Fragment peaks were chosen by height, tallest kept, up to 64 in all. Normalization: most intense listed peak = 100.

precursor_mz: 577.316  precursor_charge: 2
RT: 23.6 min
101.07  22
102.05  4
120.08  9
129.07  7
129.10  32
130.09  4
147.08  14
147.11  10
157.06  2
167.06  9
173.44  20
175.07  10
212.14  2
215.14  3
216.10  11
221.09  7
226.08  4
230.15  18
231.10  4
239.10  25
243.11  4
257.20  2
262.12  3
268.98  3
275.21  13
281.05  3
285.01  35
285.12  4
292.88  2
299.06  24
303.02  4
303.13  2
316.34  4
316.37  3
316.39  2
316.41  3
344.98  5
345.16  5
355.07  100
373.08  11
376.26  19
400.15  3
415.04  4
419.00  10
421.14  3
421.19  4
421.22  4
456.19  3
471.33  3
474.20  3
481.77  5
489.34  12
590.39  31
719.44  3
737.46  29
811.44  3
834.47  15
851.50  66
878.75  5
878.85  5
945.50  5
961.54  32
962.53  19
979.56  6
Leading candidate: SSQNFTLTKK, 0.99
Modifications: none | Calculated monoisotopic mass: 1152.6139 Da | Share of listed intensity explained: 55% | From protein: Cyclin-J-like protein (CCNJL, Q8IV13) | Species: Homo sapiens | Neutral mass: 1152.617 Da | Residues the ladder does not order: none
Fragment annotation: {"851.50": "y7", "129.10": "y1-H2O", "961.54": "y8-H2O", "590.39": "y5", "737.46": "y6", "101.07": "Q immonium", "376.26": "y3", "962.53": "y8-NH3", "230.15": "int TK", "834.47": "y7-NH3", "147.08": "a2", "275.21": "y2", "489.34": "y4", "216.10": "int SQ", "175.07": "b2", "147.11": "y1", "120.08": "F immonium", "979.56": "y8", "481.77": "y8-NH3++", "285.12": "b3-H2O", "130.09": "y1-NH3", "243.11": "int QN", "215.14": "int TL", "471.33": "y4-H2O", "719.44": "y6-H2O", "262.12": "int NF", "400.15": "b4-NH3", "257.20": "y2-H2O", "303.13": "b3", "212.14": "int TK-H2O", "157.06": "b2-H2O"}

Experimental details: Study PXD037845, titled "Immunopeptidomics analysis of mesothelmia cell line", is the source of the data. The sample under study is from Homo sapiens. Digestion protocol: none (no protease). Spectra were acquired on Orbitrap Fusion.